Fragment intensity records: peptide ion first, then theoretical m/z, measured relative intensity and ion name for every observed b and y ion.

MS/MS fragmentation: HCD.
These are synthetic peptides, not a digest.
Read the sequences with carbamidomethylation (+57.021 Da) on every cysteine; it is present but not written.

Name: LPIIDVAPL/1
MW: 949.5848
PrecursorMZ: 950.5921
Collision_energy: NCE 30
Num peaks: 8
211.144 60 b2
229.155 34 y2
300.192 10 y3
324.228 100 b3
437.312 23 b4
552.339 86 b5
651.408 56 b6
722.445 36 b7

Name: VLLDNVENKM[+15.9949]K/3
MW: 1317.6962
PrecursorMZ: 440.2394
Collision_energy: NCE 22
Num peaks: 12
147.113 3 y1
213.160 30 b2
294.148 6 y2
326.244 1 b3
439.724 19 y7^2+
441.271 5 b4
497.237 16 y8^2+
536.286 6 y4
553.779 100 y9^2+
610.321 31 y10^2+
878.440 7 y7
993.467 7 y8

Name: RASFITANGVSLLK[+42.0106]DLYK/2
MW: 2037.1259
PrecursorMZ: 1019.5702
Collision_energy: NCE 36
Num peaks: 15
147.113 55 y1
310.176 82 y2
423.260 16 y3
459.743 43 b9^2+
538.287 21 y4
575.330 20 b5
708.393 20 y5
747.415 33 b7
861.458 20 b8
918.479 36 b9
1017.548 51 b10
1104.580 44 b11
1217.664 43 b12
1330.748 61 b13
1615.880 100 b15

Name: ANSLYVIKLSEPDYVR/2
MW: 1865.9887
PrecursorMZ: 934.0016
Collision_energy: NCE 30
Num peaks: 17
175.119 11 y1
186.087 11 b2
273.119 18 b3
386.203 11 b4
437.251 14 y3
648.335 11 b6
649.330 57 y5
659.872 11 y11^2+
741.404 11 y12^2+
778.373 11 y6
865.405 68 y7
978.489 75 y8
1002.598 11 b9
1106.584 100 y9
1219.668 89 y10
1318.737 54 y11
1481.800 29 y12

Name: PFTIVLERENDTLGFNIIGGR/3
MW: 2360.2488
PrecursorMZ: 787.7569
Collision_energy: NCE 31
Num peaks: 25
175.119 3 y1
245.128 43 b2
289.162 10 y3
346.176 37 b3
402.246 14 y4
459.260 11 b4
515.330 6 y5
558.329 6 b5
629.373 13 y6
657.838 6 b11^2+
671.413 1 b6
708.362 4 b12^2+
776.441 11 y7
781.408 8 y14^2+
833.463 38 y8
845.929 17 y15^2+
902.471 41 y16^2+
946.547 9 y9
952.005 61 y17^2+
1008.547 33 y18^2+
1037.054 3 b18^2+
1047.595 18 y10
1059.071 100 y19^2+
1132.605 31 y20^2+
1314.669 2 b11

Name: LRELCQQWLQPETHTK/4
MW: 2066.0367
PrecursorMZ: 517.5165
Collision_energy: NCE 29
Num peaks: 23
147.113 3 y1
248.160 5 y2
270.192 5 b2
336.679 10 b5^2+
356.685 22 y6^2+
385.219 5 y3
399.235 11 b3
400.708 10 b6^2+
464.737 8 b7^2+
477.256 3 y8^2+
486.267 11 y4
512.319 36 b4
557.777 8 b8^2+
570.296 8 y9^2+
615.310 5 y5
672.350 26 b5
712.362 100 y6
800.408 15 b6
840.421 8 y7
928.467 15 b7
953.505 7 y8
1114.546 3 b8
1139.584 1 y9

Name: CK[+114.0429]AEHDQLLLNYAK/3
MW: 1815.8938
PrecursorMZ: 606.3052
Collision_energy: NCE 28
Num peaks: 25
147.113 35 y1
218.150 19 y2
370.661 11 b5^2+
381.213 19 y3
403.176 12 b2
428.174 36 b6^2+
474.213 11 b3
492.204 42 b7^2+
495.256 38 y4
548.746 56 b8^2+
605.288 34 b9^2+
607.830 26 y10^2+
608.340 85 y5
661.830 20 b10^2+
672.351 18 y11^2+
707.870 88 y12^2+
718.851 33 b11^2+
721.424 100 y6
740.314 8 b5
800.383 20 b12^2+
828.939 25 y13^2+
834.508 48 y7
855.341 9 b6
962.567 24 y8
1209.568 10 b9

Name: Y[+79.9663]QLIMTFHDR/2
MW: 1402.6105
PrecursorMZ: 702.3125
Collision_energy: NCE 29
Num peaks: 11
175.119 23 y1
372.096 78 b2
427.205 13 y3
485.180 39 b3
516.768 14 y8^2+
574.273 18 y4
598.264 4 b4
675.321 35 y5
806.361 100 y6
919.445 63 y7
1032.530 52 y8

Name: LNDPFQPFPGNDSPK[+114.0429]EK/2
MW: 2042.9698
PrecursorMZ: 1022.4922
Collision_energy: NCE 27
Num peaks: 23
147.113 1 y1
228.134 2 b2
343.161 7 b3
440.214 3 b4
543.265 3 y9^2+
587.282 13 b5
615.346 15 y4
665.325 5 y11^2+
702.378 14 y5
715.341 36 b6
729.355 3 y12^2+
802.889 1 y13^2+
817.405 5 y6
851.415 20 y14^2+
908.929 3 y15^2+
931.448 3 y7
959.462 10 b8
988.469 3 y8
1085.522 60 y9
1232.591 7 y10
1329.643 100 y11
1457.702 2 y12
1701.823 2 y14

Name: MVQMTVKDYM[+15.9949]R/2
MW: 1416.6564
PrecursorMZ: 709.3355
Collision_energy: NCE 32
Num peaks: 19
175.119 54 y1
231.116 44 b2
359.175 100 b3
364.673 3 y5^2+
414.208 5 y6^2+
464.731 8 y7^2+
485.218 36 y3
490.215 10 b4
530.252 15 y8^2+
591.263 10 b5
594.281 41 y9^2+
600.245 23 y4
643.815 23 y10^2+
728.340 44 y5
827.408 28 y6
928.456 56 y7
933.453 10 b8
1059.496 44 y8
1187.555 26 y9

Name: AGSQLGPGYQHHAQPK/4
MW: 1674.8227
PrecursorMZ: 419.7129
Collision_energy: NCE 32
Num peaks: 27
129.066 23 b2
147.113 16 y1
216.098 37 b3
222.134 1 y4^2+
244.166 100 y2
290.664 12 y5^2+
344.156 50 b4
359.193 5 y6^2+
372.224 5 y3
388.197 32 y10^3+
407.204 2 y11^3+
423.222 3 y7^2+
443.261 17 y4
457.241 5 b5
478.229 2 b14^3+
504.754 12 y8^2+
514.262 2 b6
533.265 47 y9^2+
580.320 23 y5
581.791 55 y10^2+
610.302 24 y11^2+
611.315 4 b7
666.844 4 y12^2+
717.379 18 y6
845.438 7 y7
1008.501 2 y8
1065.522 6 y9

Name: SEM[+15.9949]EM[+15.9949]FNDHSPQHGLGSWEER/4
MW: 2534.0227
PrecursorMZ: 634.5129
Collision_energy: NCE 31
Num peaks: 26
175.119 27 y1
217.082 89 b2
304.162 41 y2
364.117 14 b3
433.204 13 y3
493.160 3 b4
507.239 11 y13^3+
535.754 42 y9^2+
619.283 28 y4
632.619 26 y16^3+
648.310 40 y11^2+
681.631 30 y17^3+
691.826 41 y12^2+
706.315 22 y5
724.645 37 y18^3+
760.355 21 y13^2+
763.337 100 y6
773.657 74 y19^3+
817.869 16 y14^2+
874.890 14 y15^2+
876.421 33 y7
933.442 82 y8
948.425 21 y16^2+
1021.942 9 y17^2+
1070.501 15 y9
1295.613 5 y11

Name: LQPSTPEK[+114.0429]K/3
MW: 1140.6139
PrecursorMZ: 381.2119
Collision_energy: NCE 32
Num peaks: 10
147.113 7 y1
242.150 72 b2
308.177 40 y4^2+
389.251 63 y2
426.235 3 b4
450.743 5 y7^2+
518.293 25 y3
615.346 100 y4
716.394 17 y5
803.426 24 y6

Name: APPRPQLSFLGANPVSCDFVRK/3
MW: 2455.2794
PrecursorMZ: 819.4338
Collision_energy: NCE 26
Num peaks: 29
147.113 12 y1
169.097 20 b2
303.214 12 y2
424.243 8 b8^2+
497.777 14 b9^2+
549.351 16 y4
554.284 70 y9^2+
554.319 12 b10^2+
582.830 48 b11^2+
611.306 30 y10^2+
618.348 26 b12^2+
664.378 10 y5
675.370 46 b13^2+
723.896 16 b14^2+
731.877 8 y13^2+
773.430 8 b15^2+
824.408 26 y6
847.478 10 b8
911.440 70 y7
994.547 32 b9
1010.509 26 y8
1077.544 6 b20^2+
1107.562 100 y9
1144.602 10 y20^2+
1164.652 12 b11
1221.604 26 y10
1235.690 28 b12
1292.642 6 y11
1349.732 48 b13